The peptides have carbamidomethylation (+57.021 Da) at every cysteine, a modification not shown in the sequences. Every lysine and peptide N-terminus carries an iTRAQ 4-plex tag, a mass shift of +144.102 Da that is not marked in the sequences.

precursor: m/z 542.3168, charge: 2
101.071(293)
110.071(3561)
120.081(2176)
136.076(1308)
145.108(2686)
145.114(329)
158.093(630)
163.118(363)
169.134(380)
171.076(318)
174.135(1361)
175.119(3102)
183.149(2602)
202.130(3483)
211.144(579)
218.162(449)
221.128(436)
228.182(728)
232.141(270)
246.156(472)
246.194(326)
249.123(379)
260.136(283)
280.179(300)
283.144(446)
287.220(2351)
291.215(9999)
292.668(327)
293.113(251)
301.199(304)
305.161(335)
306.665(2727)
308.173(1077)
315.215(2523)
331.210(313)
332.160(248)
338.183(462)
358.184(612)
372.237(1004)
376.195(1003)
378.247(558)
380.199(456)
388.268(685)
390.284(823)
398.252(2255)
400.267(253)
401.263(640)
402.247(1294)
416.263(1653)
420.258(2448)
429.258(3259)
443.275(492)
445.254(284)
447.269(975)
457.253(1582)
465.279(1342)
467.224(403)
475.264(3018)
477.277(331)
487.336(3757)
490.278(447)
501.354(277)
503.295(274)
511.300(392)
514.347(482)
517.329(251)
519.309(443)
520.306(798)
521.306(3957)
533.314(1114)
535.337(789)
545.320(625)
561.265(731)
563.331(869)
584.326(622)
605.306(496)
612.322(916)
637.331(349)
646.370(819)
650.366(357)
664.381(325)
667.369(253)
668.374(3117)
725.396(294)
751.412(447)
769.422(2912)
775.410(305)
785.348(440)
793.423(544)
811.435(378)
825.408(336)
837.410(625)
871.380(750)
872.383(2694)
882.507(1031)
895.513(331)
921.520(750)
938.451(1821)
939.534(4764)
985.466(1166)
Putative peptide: GLTFTEK
Reliability: 99%
Modifications: only the fixed ones; Monoisotopic mass: 1082.6215 Da; Precursor error: -2.3 ppm; Matched intensity: 44%; Measured neutral mass: 1082.619 Da; Peptide ends: one end was not made by the enzyme
Fragment annotation:
mz,ion
120.081,imm(F)
145.108,tag ion
174.135,a1
202.130,b1
221.128,int(TF-CO)
249.123,int(TF)
287.220,a2
291.215,y1
315.215,b2
388.268,a3
398.252,b3-H2O
402.247,y2-H2O
416.263,b3
420.258,y2
503.295,y3-H2O
521.306,y3
533.314,precursor-H2O(2+)
535.337,a4
545.320,b4-H2O
563.331,b4
646.370,b5-H2O
650.366,y4-H2O
664.381,b5
668.374,y4
751.412,y5-H2O
769.422,y5
775.410,b6-H2O
793.423,b6
882.507,y6

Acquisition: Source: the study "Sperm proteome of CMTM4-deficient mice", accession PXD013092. Biological source: Mus musculus. Sample conditions: material: sperm; itraq mix: Cmtm4 knockout and wild type. The proteins underwent trypsin digestion. Data acquired on Q Exactive.